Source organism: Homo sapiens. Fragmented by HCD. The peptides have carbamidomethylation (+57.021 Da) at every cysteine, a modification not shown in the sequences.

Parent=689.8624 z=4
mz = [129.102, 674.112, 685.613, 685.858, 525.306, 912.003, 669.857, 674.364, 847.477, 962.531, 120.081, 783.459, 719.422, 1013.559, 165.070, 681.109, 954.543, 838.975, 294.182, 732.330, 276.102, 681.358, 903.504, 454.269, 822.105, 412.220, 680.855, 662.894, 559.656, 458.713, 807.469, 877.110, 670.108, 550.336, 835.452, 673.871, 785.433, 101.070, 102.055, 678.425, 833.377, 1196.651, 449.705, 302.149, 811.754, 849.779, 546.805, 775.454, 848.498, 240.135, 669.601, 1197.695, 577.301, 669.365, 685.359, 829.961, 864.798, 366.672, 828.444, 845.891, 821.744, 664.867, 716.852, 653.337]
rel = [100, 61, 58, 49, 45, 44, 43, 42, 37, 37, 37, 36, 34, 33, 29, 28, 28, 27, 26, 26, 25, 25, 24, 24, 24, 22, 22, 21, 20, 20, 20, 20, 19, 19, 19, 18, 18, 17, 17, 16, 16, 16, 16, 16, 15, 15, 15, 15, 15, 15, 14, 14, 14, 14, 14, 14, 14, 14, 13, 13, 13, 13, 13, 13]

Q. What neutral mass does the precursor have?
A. 2755.420 Da; that is (m/z − 1.00728) times 4.

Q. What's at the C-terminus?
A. Lysine, i.e. K.

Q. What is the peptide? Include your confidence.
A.
1. M[+15.9949]QQKEATTEQQLKELFEKQKFK - 99%

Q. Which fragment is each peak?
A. 101.070 (Imm-Q); 102.055 (Imm-E); 120.081 (Imm-F); 129.102 (y1-H2O+); 276.102 (b2+); 294.182 (y2+); 366.672 (b6++); 458.713 (b8-H2O++); 525.306 (y8-H2O++); 550.336 (y4+); 662.894 (y10++); 678.425 (y5+); 685.359 (parent-H2O++++); 685.613 (parent-NH3++++); 685.858 (parent-NH3++++ 13C); 716.852 (b12++); 719.422 (y11++); 732.330 (b6+); 783.459 (y12++); 807.469 (y6+); 821.744 (b20+++); 833.377 (b7+); 838.975 (y13-NH3++); 847.477 (y13++); 903.504 (y14-NH3++); 912.003 (y14++); 954.543 (y7+); 962.531 (y15++); 1196.651 (y9+)

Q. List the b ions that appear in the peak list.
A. b2, b6, b7, b12 and b20.

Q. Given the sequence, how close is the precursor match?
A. The calculated m/z comes out at 689.8626, for an error of -0.4 ppm.

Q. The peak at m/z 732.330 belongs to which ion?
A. That's b6+ at m/z 732.330, in other words the first 6 residues (MQQKEA), charge 1+.